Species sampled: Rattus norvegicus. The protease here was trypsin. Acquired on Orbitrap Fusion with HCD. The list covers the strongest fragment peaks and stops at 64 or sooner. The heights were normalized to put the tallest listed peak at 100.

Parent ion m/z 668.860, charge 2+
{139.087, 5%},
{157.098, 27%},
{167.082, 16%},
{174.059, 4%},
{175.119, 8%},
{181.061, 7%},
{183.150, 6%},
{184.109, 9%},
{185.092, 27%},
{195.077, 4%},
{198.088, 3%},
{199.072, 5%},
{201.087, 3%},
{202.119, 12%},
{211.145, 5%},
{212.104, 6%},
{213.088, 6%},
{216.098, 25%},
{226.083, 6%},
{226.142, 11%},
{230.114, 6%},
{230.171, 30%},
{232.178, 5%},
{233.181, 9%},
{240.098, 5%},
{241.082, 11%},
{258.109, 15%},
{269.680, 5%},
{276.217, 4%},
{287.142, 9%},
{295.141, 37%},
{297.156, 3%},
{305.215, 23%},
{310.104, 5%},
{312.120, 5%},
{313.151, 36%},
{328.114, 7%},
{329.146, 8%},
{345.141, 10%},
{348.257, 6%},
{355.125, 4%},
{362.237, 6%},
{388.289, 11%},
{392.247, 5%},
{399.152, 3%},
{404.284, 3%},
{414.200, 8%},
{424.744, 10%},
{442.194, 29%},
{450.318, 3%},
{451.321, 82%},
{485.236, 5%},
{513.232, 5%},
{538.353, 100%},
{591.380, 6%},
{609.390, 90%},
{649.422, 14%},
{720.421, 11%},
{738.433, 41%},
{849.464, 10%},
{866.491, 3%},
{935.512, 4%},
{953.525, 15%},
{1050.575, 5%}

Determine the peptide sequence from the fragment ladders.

Taking the precursor at m/z 668.860 with its charge of 2+, we get a neutral mass of 1335.705 Da.

y series (read from the C-terminus; start 19.018, water plus a proton):
y1 451.321: +432.303 = K(+304.21)
y2 538.353: +87.032 = S
y3 609.390: +71.037 = A
y4 738.433: +129.043 = E
y5 866.491: +128.058 = Q
y6 953.525: +87.034 = S
y7 1050.575: +97.050 = P
Beyond the last y ion, up to the whole peptide (MH+): 286.14 = a stretch of undetermined residues

b series, read from the N-terminus, starting from a proton (1.007):
b1 174.059: +173.052 = M with the terminal +42.01
b2 287.142: +113.083 = L/I

For the matched peptide, (+42.01)-MLPSQEASK(+304.21), the calculated mass is 1335.703 Da. The steps do not tell L from I, so the letters chosen there are not shown by the ladders.

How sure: 0.99
Fragment matches:
mz,ion
538.353,y2+
609.390,y3+
451.321,y1+
738.433,y4+
295.141,PSQ-H2O internal
313.151,PSQ internal
442.194,PSQE internal
157.098,PS-CO internal
185.092,PS internal
216.098,SQ internal
305.215,whole tag
167.082,PS-H2O internal
953.525,y6+
258.109,QE internal
720.421,y4-H2O+
345.141,SQE internal
849.464,y5-NH3+
424.744,y5-H2O++
287.142,b2+
329.146,QEA internal
183.150,LP-CO internal
230.114,QE-CO internal
591.380,y3-H2O+
513.232,PSQEA internal
240.098,QE-H2O internal
211.145,LP internal
1050.575,y7+
174.059,b1+
935.512,y6-H2O+
866.491,y5+
201.087,EA internal
198.088,SQ-H2O internal